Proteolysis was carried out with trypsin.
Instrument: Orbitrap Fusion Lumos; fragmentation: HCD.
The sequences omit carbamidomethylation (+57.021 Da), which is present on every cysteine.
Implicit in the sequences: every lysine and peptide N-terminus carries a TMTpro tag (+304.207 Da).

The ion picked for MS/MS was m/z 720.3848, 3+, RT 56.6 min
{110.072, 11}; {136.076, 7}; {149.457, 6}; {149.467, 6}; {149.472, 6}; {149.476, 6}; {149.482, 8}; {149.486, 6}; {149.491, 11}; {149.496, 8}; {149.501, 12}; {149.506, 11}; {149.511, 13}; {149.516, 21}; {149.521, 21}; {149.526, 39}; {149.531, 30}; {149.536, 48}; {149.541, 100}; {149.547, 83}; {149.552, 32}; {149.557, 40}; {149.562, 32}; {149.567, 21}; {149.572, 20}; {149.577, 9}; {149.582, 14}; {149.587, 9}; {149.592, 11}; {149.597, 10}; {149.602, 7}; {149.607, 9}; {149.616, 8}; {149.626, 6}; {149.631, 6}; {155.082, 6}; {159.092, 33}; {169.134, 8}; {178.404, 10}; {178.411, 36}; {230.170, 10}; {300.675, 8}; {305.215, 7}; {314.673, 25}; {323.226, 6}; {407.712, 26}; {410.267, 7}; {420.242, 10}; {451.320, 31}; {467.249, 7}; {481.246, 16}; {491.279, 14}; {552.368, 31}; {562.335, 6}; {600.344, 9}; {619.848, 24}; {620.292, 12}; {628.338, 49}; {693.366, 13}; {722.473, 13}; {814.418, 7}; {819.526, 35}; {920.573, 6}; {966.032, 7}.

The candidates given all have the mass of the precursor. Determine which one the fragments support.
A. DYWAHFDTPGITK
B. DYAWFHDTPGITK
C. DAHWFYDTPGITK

C. Looking at matched b and y ions, we get 8 for A, 8 for B and 14 for C.

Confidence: confident, 99%
Peaks accounted for:
| m/z | ion |
|---|---|
| 451.320 | y1 |
| 552.368 | y2 |
| 722.473 | y4 |
| 819.526 | y5 |
| 410.267 | y5++ |
| 920.573 | y6 |
| 420.242 | b1 |
| 491.279 | b2 |
| 628.338 | b3 |
| 314.673 | b3++ |
| 814.418 | b4 |
| 407.712 | b4++ |
| 481.246 | b5++ |
| 620.292 | b7++ |
| 600.344 | a3 |
| 110.072 | immonium H |
| 136.076 | immonium Y |
| 159.092 | immonium W |
| 305.215 | intact tag |